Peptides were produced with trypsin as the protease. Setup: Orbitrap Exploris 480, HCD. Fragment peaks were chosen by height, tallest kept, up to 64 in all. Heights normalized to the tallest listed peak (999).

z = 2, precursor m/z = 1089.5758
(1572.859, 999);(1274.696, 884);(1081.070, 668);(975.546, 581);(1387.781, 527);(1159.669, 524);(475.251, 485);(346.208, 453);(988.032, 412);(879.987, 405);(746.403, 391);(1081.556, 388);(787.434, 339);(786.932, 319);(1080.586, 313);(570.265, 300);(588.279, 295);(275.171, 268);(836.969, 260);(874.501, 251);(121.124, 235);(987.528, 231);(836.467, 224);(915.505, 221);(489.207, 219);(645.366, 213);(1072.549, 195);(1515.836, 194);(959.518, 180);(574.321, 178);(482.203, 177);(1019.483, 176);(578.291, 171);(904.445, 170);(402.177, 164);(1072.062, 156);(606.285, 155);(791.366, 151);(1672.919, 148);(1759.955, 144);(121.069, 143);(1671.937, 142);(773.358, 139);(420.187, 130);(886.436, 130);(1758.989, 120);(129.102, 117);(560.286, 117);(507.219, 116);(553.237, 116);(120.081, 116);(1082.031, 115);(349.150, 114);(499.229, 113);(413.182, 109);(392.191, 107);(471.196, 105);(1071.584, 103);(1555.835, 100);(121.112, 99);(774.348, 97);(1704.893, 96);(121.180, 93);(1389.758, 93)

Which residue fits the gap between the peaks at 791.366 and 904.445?
The peaks are 113.079 apart, matching leucine or isoleucine (L/I) with residue mass 113.084.

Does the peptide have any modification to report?
No.

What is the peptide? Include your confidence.
GFGSASVGQIDALTKTAVEAGAK
Est. probability: 99%

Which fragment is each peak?
120.08 [immonium F], 129.10 [y1-H2O], 275.17 [y3], 346.21 [y4], 349.15 [b4], 392.19 [a5], 402.18 [b5-H2O], 420.19 [b5], 475.25 [y5], 489.21 [b6-H2O], 507.22 [b6], 574.32 [y6], 578.29 [a7], 588.28 [b7-H2O], 606.29 [b7], 746.40 [y8], 773.36 [b9-H2O], 774.35 [b9-NH3], 786.93 [y16++], 787.43 [y16++ iso1], 791.37 [b9], 836.47 [y17++], 836.97 [y17++ iso1], 874.50 [y9], 879.99 [y18++], 886.44 [b10-H2O], 904.45 [b10], 915.51 [y19++], 975.55 [y10], 987.53 [y21++], 988.03 [y21++ iso1], 1019.48 [b11], 1081.07 [prec-NH3++], 1159.67 [y12], 1274.70 [y13], 1387.78 [y14], 1515.84 [y15], 1555.84 [y16-NH3], 1572.86 [y16], 1671.94 [y17]

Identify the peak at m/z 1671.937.
For m/z 1671.937, the assignment is y17: the last 17 residues (VGQIDALTKTAVEAGAK), charge 1+.

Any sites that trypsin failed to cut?
Missed after K15; count 1.